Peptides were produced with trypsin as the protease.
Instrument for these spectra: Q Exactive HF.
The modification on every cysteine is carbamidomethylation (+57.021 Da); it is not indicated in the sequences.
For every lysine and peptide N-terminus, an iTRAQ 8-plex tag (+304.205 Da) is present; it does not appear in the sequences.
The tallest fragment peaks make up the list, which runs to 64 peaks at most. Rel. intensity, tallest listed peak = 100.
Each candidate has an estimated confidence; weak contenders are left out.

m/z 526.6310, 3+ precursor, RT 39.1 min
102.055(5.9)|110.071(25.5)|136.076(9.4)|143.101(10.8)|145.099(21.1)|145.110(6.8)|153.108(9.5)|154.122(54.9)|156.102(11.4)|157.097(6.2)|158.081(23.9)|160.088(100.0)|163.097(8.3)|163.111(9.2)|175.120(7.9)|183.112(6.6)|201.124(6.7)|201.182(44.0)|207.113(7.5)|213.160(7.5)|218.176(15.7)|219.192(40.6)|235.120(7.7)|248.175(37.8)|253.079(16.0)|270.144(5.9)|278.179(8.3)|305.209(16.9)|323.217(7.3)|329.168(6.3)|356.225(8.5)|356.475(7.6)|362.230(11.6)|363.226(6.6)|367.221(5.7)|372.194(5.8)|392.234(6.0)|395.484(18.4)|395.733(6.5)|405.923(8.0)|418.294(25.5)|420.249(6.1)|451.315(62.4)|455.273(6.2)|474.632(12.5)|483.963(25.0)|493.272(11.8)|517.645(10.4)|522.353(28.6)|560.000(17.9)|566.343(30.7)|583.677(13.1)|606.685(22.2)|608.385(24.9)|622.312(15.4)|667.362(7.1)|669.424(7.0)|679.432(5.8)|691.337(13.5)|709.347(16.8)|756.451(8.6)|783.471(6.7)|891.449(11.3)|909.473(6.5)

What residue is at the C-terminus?
K, that is, lysine.

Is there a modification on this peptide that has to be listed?
No.

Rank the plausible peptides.
- GMESLSFAK: near certain, 99%

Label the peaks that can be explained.
102.06: imm. E
305.21: intact tag
362.23: b(1)
451.32: y(1)
493.27: b(2)
522.35: y(2)
622.31: b(3)
669.42: y(3)
691.34: b(4)-H2O
709.35: b(4)
756.45: y(4)
891.45: b(6)-H2O
909.47: b(6)

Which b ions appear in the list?
b1, b2, b3, b4 and b6.

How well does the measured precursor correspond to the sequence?
Calc. m/z 526.6321, error -2.1 ppm.

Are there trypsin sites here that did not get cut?
Zero missed sites.